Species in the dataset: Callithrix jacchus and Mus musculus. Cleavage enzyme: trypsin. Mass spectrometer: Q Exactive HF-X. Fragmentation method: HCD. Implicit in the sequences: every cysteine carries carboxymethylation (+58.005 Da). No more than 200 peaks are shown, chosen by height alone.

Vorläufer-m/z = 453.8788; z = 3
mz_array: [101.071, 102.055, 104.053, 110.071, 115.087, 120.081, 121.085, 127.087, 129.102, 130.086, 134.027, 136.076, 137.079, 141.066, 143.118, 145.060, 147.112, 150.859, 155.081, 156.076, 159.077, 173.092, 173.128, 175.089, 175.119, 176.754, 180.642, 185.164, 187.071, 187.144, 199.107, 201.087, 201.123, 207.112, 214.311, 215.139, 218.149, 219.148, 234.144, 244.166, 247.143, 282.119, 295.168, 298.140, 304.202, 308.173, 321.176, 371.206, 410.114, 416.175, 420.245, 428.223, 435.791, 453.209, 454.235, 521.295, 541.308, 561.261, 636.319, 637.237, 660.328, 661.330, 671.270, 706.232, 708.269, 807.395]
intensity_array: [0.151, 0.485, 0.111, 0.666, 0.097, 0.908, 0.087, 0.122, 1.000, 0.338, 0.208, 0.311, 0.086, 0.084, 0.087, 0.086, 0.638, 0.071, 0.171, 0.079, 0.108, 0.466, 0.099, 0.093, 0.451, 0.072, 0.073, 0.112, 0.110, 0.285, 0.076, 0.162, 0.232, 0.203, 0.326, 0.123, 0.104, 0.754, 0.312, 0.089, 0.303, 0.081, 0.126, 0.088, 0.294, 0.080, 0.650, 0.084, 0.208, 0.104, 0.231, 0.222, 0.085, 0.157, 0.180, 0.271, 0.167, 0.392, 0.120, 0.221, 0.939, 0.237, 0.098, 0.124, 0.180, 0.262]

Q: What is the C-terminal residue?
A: That is lysine (K).

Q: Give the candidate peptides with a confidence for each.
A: KGDDCELLGHSK
Posterior probability: 99%
Other possibilities: none found

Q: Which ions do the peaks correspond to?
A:
102.055 → immonium E
110.071 → immonium H
129.102 → y(1)-H2O
130.086 → y(1)-NH3
147.112 → y(1)
234.144 → y(2)
371.206 → y(3)
416.175 → b(4)
428.223 → y(4)
541.308 → y(5)
706.232 → b(6)
Likely co-fragmented peptide: ECHLNADTVSSK [z=3] - y(3) 321.176, y(4) 420.245, y(5) 521.295, y(6) 636.319